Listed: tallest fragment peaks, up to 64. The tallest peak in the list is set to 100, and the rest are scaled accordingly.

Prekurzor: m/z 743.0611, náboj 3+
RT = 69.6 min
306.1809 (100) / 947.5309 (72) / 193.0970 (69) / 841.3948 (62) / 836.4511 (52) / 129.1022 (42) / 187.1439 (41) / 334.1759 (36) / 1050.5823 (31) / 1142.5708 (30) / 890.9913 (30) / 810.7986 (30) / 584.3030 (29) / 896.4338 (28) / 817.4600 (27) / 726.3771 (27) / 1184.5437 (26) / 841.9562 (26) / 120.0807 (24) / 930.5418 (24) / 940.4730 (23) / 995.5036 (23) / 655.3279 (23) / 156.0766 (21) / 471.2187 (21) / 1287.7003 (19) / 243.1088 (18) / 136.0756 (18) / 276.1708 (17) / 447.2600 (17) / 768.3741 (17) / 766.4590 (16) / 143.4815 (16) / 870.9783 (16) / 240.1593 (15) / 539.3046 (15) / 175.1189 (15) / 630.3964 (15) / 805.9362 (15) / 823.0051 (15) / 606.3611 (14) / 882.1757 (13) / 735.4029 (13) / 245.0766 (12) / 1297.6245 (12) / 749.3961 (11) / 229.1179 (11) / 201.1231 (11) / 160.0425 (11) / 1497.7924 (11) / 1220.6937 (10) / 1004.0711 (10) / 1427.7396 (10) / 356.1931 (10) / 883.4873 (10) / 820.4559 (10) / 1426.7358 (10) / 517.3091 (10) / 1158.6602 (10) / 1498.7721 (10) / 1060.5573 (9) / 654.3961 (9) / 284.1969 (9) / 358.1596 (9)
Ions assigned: imm F (120.0807); imm Y (136.0756); y1 (156.0766); y2 (243.1088); b2 (276.1708); y3 (356.1931); internal LDE (358.1596); y4 (471.2187); y5 (584.3030); b6 (654.3961); y7 (726.3771); b7 (817.4600); b8 (930.5418); y9 (940.4730); b10 (1158.6602); y11 (1184.5437); b11 (1287.7003); y12 (1297.6245)
Rank 1: FKPAPLYILDEVDAALDLSH (99%)
Modified residues: none | Intensity explained: 24% | Bond coverage: 13 of 19 | From protein: Mitotic chromosome and X-chromosome-associated protein mix-1 (mix-1, Q09591) | Location: 1119-1138 | Observed mass: 2226.161 Da | Peptide ends: one end was not made by the enzyme

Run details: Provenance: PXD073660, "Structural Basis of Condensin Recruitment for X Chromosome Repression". Biological source: Caenorhabditis elegans. Conditions of this sample: treatment: BS3 cross-linking; dose: 0.5 mM BS3; extract: in-gel trypsin digest of cross-linked bands. Digest: trypsin. Instrument: Orbitrap Ascend.